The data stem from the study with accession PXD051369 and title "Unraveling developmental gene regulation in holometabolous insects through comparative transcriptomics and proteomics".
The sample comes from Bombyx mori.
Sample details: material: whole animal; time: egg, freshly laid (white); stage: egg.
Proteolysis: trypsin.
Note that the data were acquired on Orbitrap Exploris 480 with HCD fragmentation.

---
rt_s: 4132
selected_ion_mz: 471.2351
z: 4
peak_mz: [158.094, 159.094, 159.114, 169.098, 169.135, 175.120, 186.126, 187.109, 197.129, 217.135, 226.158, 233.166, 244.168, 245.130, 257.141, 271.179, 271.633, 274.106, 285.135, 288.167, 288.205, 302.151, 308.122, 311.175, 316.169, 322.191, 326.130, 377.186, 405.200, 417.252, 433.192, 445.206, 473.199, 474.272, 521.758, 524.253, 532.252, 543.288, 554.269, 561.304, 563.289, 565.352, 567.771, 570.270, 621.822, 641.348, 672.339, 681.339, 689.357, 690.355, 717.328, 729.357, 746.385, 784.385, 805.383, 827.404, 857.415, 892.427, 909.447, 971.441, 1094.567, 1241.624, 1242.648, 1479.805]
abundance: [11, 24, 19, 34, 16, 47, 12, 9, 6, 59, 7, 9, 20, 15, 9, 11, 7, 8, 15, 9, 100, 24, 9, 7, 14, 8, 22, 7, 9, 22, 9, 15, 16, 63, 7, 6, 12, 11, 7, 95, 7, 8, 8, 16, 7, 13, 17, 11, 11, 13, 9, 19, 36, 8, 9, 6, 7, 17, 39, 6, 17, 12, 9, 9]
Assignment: APFGMHFK[+57.0215]YGQSGEIR
Match probability: 80%
Close rivals: APFGMH[+57.0215]FKYGQSGEIR, 5%; something unlisted, 15%
Annotated peaks (top candidate): 288.205 y(2), 561.304 y(5), 474.272 y(4), 217.135 internal PF-CO, 175.120 y(1), 909.447 y(8), 746.385 y(7), 169.098 b(2), 302.151 internal PFG, 326.130 internal GMH, 417.252 y(3), 729.357 y(7)-NH3, 672.339 y(6)-NH3, 892.427 y(8)-NH3, 1094.567 y(9), 473.199 internal FGMH, 245.130 internal PF, 285.135 internal HF, 316.169 b(3), 532.252 b(14)^3, 1241.624 y(10), 158.094 y(1)-NH3, 689.357 y(6), 271.179 y(2)-NH3, 543.288 y(5)-H2O, 681.339 y(11)-NH3^2, 433.192 internal PFGM, 257.141 internal HF-CO, 717.328 internal PFGMHF, 274.106 internal SGE, 857.415 y(14)^2